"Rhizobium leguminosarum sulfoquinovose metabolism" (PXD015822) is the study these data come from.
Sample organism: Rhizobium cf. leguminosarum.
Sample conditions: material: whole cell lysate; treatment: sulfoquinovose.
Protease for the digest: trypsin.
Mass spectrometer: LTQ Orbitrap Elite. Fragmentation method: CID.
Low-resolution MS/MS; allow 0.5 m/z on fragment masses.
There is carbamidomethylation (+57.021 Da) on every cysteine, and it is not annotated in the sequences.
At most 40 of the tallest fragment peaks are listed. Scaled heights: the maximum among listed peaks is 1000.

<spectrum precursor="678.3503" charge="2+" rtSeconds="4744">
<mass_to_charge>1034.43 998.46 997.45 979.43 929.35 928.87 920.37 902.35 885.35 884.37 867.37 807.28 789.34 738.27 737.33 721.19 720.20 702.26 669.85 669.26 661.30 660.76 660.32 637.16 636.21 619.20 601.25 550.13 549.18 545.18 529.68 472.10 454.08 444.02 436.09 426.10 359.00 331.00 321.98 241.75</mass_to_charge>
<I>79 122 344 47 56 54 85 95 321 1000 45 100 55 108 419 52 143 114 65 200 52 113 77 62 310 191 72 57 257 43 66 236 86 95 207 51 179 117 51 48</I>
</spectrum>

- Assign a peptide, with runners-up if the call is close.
  GSDVIFTSINFR (prob. 99%)

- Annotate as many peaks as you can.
  321.98	y2
331.00	a4
359.00	b4
436.09	y3
454.08	b5-H2O
472.10	b5
549.18	y4
550.13	y4 isotope
601.25	b6-H2O
619.20	b6
636.21	y5
637.16	y5 isotope
669.26	parent-H2O++
702.26	b7-H2O
720.20	b7
721.19	b7 isotope
737.33	y6
738.27	y6 isotope
789.34	b8-H2O
807.28	b8
867.37	y7-NH3
884.37	y7
885.35	y7 isotope
902.35	b9-H2O
920.37	b9
979.43	y8-H2O
997.45	y8
998.46	y8 isotope
1034.43	b10